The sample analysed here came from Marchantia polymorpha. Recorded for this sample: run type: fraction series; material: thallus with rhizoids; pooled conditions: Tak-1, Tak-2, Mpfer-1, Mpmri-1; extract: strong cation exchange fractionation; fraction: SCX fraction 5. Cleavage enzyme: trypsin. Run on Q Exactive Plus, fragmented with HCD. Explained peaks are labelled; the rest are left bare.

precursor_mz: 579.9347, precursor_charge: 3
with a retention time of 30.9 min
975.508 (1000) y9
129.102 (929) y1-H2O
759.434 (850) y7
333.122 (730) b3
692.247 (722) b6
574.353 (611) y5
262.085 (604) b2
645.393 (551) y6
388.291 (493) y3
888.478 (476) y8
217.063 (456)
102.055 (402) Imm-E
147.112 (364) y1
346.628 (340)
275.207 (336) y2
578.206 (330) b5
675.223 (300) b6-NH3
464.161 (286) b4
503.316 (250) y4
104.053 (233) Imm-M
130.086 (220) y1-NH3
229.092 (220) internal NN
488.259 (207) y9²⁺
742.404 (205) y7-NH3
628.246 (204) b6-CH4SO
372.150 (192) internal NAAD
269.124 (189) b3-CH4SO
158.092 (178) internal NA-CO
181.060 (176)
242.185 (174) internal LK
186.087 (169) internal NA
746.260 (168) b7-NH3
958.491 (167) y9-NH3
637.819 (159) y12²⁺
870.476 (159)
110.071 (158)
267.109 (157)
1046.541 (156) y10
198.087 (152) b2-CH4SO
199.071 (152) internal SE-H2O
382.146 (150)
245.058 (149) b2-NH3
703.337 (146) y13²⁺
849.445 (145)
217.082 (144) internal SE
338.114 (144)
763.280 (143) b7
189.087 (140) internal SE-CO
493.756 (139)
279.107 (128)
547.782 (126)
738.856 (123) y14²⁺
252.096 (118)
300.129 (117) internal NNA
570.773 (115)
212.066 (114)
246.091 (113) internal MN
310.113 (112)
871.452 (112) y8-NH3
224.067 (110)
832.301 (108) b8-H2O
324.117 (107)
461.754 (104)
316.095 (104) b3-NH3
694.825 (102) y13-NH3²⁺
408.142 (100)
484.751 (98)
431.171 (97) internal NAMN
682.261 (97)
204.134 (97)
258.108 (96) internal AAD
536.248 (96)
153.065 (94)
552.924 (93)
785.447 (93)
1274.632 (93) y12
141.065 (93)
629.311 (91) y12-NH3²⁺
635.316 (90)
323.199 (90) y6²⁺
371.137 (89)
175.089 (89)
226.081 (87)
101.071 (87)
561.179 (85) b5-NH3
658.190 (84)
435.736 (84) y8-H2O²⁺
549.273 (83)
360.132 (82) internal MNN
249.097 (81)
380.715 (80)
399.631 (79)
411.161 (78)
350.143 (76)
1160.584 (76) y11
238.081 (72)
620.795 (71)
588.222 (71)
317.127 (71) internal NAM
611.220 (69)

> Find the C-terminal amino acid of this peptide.
Residue: lysine (K).

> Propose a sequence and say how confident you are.
M(+15.99)NAMNNASENAADLKK
Confidence: confident

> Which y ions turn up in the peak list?
y1, y2, y3, y4, y5, y6, y7, y8, y9, y10, y11, y12, y13 and y14.